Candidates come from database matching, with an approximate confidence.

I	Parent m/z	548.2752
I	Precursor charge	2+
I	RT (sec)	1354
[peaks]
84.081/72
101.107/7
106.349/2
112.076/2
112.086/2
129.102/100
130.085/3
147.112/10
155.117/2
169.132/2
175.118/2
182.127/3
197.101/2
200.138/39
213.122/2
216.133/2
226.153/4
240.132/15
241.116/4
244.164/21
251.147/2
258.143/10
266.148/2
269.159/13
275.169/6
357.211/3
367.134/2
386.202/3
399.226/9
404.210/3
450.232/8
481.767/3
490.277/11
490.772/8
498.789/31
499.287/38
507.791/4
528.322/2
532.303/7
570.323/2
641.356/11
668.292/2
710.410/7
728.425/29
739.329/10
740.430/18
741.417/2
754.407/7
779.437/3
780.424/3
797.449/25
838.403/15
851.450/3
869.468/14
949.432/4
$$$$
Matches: {"KEVAKES(+79.97)PK": "high, 99%"}
PTMs: phosphorylation on S7
Formula: C44H79N12O18P
Calculated monoisotopic mass: 1094.5373 Da
Mass error: -1.3 ppm
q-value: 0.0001
Measured neutral mass: 1094.536 Da
Residues whose order the peaks leave open: K1-E2, K5-S7
Assignments:
y1: 147.112
y2: 244.164
y5: 668.292
y6: 739.329
y7: 838.403
b2: 258.143
b3: 357.211
b8: 949.432
y1-H2O: 129.102
y1-NH3: 130.085
y2-H2O: 226.153
y5-H3PO4: 570.323
y6-H3PO4: 641.356
y7-H3PO4: 740.430
y8-H3PO4: 869.468
b2-H2O: 240.132
b2-NH3: 241.116
b7-H3PO4: 754.407
b8-H3PO4: 851.450
a1: 101.107
p-H3PO4^2: 499.287
immonium K-NH3: 84.081

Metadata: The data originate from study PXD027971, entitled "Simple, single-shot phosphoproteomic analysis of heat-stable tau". Organisms in this study: Macaca mulatta and Rattus norvegicus. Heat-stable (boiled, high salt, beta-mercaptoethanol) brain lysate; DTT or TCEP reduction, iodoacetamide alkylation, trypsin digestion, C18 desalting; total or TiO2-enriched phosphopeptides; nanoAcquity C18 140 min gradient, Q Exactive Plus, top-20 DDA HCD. Enzyme used for proteolysis: trypsin.